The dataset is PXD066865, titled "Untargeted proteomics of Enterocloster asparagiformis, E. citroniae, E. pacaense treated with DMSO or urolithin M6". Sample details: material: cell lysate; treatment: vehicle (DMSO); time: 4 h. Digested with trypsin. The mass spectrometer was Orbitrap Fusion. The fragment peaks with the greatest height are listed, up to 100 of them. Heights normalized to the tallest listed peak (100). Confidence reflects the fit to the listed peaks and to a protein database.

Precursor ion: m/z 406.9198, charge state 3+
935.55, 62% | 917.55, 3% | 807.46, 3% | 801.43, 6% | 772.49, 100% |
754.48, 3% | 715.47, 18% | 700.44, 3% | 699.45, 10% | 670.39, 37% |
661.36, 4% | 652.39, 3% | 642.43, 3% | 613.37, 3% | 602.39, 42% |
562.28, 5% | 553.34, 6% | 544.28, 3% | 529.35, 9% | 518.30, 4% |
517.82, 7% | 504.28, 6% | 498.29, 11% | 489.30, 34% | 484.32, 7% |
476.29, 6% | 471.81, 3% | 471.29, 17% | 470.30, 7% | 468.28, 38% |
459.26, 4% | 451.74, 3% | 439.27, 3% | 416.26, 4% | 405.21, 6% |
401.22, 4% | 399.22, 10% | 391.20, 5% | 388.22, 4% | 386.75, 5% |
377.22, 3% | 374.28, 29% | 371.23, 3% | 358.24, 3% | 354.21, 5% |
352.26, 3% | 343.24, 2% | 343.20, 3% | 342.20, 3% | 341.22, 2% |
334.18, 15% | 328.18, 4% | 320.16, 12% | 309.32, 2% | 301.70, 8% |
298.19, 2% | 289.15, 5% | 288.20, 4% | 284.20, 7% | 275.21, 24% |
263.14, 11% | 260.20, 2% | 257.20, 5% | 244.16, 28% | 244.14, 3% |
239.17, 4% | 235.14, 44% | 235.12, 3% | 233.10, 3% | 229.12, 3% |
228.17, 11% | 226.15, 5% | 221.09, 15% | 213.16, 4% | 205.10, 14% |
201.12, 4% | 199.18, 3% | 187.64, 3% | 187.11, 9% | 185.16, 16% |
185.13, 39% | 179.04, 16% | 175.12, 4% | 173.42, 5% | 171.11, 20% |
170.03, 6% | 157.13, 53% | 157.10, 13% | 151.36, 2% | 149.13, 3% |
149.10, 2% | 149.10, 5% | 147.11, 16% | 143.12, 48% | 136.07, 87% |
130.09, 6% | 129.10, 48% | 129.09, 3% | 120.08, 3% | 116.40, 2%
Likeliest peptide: LAVYGLLDVKK (99%)
Molecular formula: C58H99N13O15; Intensity explained: 72%; Bonds covered: 10 of 10; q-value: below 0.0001; Observed mass: 1217.738 Da
Explained peaks: 129.10 [y_1-H2O], 130.09 [y_1-NH3], 136.07 [imm(Y)], 143.12 [internal AV-CO], 147.11 [y_1], 157.13 [a_2], 171.11 [internal AV], 185.13 [b_2], 187.64 [y_3++], 201.12 [internal LD-CO], 221.09 [internal YG], 228.17 [internal VK], 229.12 [internal LD], 235.14 [internal VY-CO], 257.20 [y_2-H2O], 263.14 [internal VY], 275.21 [y_2], 284.20 [b_3], 301.70 [y_5++], 320.16 [internal VYG], 328.18 [internal LDV], 334.18 [internal AVY], 342.20 [internal LLD], 343.20 [internal DVK], 358.24 [y_6++], 374.28 [y_3], 386.75 [y_7++], 391.20 [internal AVYG], 399.22 [internal GLLD], 468.28 [y_8++], 471.29 [y_4-H2O], 476.29 [a_5], 489.30 [y_4], 504.28 [b_5], 517.82 [y_9++], 553.34 [y_10++], 602.39 [y_5], 715.47 [y_6], 754.48 [y_7-H2O], 772.49 [y_7], 917.55 [y_8-H2O], 935.55 [y_8]